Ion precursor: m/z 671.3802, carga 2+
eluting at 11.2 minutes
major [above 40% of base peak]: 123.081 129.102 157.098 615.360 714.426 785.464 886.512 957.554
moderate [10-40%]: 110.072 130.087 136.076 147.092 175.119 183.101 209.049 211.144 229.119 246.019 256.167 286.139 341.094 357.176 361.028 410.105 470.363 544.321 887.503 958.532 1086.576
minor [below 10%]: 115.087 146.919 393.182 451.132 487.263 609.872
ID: VGVEATAVASGPRK (99%)
Theoretical neutral mass: 1340.7412 Da; Matched intensity: 56%; Bond coverage: 8 of 13; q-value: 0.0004; Source protein: Putative Signal peptide peptidase SppA (NITMOv2_3323, A0A0K2GFI8); Taxon: Nitrospira moscoviensis; Observed mass: 1340.746 Da
Matched peaks: 129.102 (a2); 130.087 (y1-17); 157.098 (b2); 229.119 (VE internal); 256.167 (b3); 286.139 (GVE internal); 357.176 (GVEA internal); 544.321 (y5); 615.360 (y6); 714.426 (y7); 785.464 (y8); 886.512 (y9); 957.554 (y10)

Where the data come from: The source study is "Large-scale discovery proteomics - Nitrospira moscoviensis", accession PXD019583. Derived from Nitrospira moscoviensis. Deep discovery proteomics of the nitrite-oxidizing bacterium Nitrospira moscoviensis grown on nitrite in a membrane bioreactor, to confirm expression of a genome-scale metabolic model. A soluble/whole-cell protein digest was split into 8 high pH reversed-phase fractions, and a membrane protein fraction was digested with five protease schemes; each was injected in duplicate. Sample conditions: strain: M-1; genome: NZ_CP011801.1; material: cells; medium: NOB mineral salts medium with nitrite; setting: membrane bioreactor, steady state; extract: membrane protein fraction (DDM solubilised). The proteins had been digested by trypsin. MS used: Q Exactive.